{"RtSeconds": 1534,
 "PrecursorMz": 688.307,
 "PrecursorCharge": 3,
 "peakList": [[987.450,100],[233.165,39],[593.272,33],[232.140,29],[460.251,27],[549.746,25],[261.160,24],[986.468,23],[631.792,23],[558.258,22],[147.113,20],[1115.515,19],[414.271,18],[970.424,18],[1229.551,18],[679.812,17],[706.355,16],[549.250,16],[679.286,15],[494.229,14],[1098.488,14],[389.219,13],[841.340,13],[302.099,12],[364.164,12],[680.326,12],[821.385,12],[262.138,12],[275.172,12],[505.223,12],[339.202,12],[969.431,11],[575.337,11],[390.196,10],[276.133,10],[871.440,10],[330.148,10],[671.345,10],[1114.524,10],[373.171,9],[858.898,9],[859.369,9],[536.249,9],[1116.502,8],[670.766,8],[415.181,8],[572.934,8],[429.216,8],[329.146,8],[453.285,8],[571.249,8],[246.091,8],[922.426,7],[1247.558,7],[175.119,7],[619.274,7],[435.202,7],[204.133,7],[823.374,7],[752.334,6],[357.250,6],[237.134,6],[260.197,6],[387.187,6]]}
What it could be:
* C[+71.0371]AVHHYTGSNTDLGTAC[+57.0215]GK, probability 0.70
Ion assignments:
593.272,y6
147.113,y1
706.355,y7
679.286,b12²⁺
364.164,y3
821.385,y8
505.223,b9-H2O²⁺
536.249,y5
670.766,b12-NH3²⁺
571.249,b10²⁺
246.091,b2
922.426,y9
619.274,b5
435.202,y4
204.133,y2

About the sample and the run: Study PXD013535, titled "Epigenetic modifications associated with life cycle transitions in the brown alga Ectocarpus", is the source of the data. The sample is from Ectocarpus siliculosus. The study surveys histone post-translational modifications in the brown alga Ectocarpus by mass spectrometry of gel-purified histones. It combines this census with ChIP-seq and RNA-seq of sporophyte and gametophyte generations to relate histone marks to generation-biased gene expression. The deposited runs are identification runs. Conditions of this sample: strain: Ec32; material: histones from isolated nuclei; extract: acid-extracted histones, SDS-PAGE gel band, protease digest. The proteins were cleaved with trypsin. Acquisition: HCD on Q Exactive HF-X.